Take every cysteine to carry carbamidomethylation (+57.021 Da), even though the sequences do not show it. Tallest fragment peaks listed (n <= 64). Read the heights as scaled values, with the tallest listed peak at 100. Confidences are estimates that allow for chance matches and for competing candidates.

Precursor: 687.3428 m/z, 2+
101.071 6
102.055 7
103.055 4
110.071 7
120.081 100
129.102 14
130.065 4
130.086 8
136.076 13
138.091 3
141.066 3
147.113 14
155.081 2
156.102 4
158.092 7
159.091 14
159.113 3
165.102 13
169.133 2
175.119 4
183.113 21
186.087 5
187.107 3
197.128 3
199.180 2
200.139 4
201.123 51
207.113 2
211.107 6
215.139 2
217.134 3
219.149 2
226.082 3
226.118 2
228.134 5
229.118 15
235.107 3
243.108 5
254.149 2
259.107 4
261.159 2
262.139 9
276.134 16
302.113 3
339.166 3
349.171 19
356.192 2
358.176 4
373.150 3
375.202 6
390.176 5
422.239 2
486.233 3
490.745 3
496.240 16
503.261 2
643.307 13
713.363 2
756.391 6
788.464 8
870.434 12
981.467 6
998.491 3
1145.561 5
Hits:
1) EVFQNLFFSDK - 0.99
PTMs: none | Precursor mass error: +3.4 ppm | Backbone bonds with an ion: 9 of 10 | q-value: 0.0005 | Precursor neutral mass: 1372.671 Da
Peak annotations: 101.071 is imm. Q | 102.055 is a1 | 120.081 is imm. F | 129.102 is y1-H2O | 130.086 is y1-NH3 | 147.113 is y1 | 200.139 is int. NL-CO | 201.123 is a2 | 207.113 is int. FS-CO | 211.107 is b2-H2O | 228.134 is int. NL | 229.118 is b2 | 235.107 is int. FS | 243.108 is int. QN | 261.159 is int. LF | 262.139 is y2 | 276.134 is int. FQ | 349.171 is y3 | 356.192 is int. QNL | 358.176 is b3-H2O | 375.202 is int. VFQ | 390.176 is int. FQN | 486.233 is b4-H2O | 490.745 is y8-H2O++ | 496.240 is y4 | 503.261 is int. FQNL | 643.307 is y5 | 713.363 is b6-H2O | 756.391 is y6 | 870.434 is y7 | 981.467 is y8-NH3 | 998.491 is y8 | 1145.561 is y9

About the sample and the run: Protease used: trypsin. Instrument = Q Exactive; fragmentation = HCD.